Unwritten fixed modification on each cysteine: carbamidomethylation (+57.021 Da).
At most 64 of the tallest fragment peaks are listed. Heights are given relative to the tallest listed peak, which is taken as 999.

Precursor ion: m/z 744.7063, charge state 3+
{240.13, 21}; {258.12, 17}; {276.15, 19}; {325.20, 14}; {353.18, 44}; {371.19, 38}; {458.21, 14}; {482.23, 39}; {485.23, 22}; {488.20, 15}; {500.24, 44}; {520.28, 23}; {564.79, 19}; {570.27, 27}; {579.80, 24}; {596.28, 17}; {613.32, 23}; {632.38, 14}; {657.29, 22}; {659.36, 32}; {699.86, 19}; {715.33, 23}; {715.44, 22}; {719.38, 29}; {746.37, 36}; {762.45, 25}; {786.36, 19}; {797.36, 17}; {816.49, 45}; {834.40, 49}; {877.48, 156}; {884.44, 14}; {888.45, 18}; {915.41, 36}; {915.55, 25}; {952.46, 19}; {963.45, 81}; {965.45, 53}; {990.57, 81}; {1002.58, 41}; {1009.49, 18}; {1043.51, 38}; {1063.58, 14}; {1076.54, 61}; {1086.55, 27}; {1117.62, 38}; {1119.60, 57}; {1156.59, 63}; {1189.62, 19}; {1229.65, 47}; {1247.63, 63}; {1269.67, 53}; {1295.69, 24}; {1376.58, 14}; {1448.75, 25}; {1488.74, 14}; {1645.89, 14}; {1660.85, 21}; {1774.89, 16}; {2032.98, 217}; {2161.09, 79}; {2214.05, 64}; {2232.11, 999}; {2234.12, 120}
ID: AKEEQEAEKLIEDAQMLEK - 99%
Mods: none; Theoretical neutral mass: 2231.0991 Da; Mass error: -0.9 ppm; Explained intensity: 57%; Cleavages seen: 13 of 18; Source protein: 3-methyl-2-oxobutanoate hydroxymethyltransferase (panB, A5FAQ5); Position in protein: 163-181; Species: Flavobacterium johnsoniae; Residues whose order the peaks leave open: Q5-E6, A14-Q15, M16-K19
Fragment ions: b8^2 = 458.21, y8^2 = 482.23, y4 = 520.28, y11^2 = 659.36, b12^2 = 699.86, b6 = 715.33, y6 = 719.38, b7 = 786.36, y7 = 834.40, b8 = 915.41, y16^2 = 952.46, y8 = 963.45, b9 = 1043.51, y9 = 1076.54, b10 = 1156.59, y10 = 1189.62, b11 = 1269.67, y15 = 1774.89, y17 = 2032.98, y18 = 2161.09, prec = 2232.11
Probably mixed in: ELQEINGVQFLAK (2+, m/z 744.91): b3 = 371.19, b4 = 500.24, b5 = 613.32, y7 = 762.45

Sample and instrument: The sample was sourced from Flavobacterium johnsoniae. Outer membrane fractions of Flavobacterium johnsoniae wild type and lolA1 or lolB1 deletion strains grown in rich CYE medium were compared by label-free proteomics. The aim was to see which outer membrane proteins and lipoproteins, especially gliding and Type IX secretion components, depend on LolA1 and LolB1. Proteolysis: trypsin. Measurements were performed with timsTOF Pro as the instrument.